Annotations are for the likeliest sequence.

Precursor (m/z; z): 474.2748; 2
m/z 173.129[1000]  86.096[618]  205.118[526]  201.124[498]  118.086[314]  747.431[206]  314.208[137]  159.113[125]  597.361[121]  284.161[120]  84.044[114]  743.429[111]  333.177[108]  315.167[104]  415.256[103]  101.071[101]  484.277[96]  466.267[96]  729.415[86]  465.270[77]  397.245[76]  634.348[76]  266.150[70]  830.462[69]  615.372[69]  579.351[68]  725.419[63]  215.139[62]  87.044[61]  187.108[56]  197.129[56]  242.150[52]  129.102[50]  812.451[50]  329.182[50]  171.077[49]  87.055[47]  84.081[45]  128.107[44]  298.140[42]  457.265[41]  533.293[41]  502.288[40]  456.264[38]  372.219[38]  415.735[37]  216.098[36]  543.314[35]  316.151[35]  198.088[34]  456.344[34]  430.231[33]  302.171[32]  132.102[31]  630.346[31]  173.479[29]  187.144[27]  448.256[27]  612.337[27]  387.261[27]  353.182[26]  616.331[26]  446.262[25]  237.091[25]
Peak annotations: imm(Q-NH3) (84.04), imm(L/I) (86.10), imm(Q) (101.07), y_1 (118.09), a_2 (173.13), y_2-H2O (187.11), internal LT-CO (187.14), internal LT-H2O (197.13), internal QS-H2O (198.09), b_2 (201.12), y_2 (205.12), internal LT (215.14), internal QS (216.10), internal LQ (242.15), internal SLT-H2O (284.16), internal SLT (302.17), b_3 (314.21), y_3-H2O (315.17), y_3-NH3 (316.15), internal SLQ (329.18), y_3 (333.18), a_4 (387.26), b_4-H2O (397.25), b_4 (415.26), internal TSLQ (430.23), y_4 (446.26), prec-H2O 2+ (465.27), b_5-H2O (484.28), b_5 (502.29), y_5 (533.29), b_6-H2O (597.36), b_6 (615.37), y_6-H2O (616.33), b_7-H2O (725.42), y_7-H2O (729.42), b_7 (743.43), y_7 (747.43), b_8-H2O (812.45), b_8 (830.46)
First choice: LSLTSLQSV
Est. probability: 0.98
Mods: none | Molecular formula: C41H74N10O15 | Calculated monoisotopic mass: 946.5335 Da | Precursor mass error: +1.6 ppm | Cleavages seen: 7 of 8 | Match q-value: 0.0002 | Observed mass: 946.535 Da | Order taken from the database: L1-S2

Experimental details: Species of origin: Homo sapiens. The sample: run type: fraction series; strain: SK-N-MC expressing HLA-A*02:01; material: cells; health: Ewing sarcoma; treatment: interferon gamma; dose: 100 IU/mL; time: 24 h; extract: HLA class I peptides (bb7.2 immunoprecipitation); fraction: 5. The peptides went into the measurement without being digested by a protease. How were the spectra acquired? On Orbitrap Fusion, using HCD.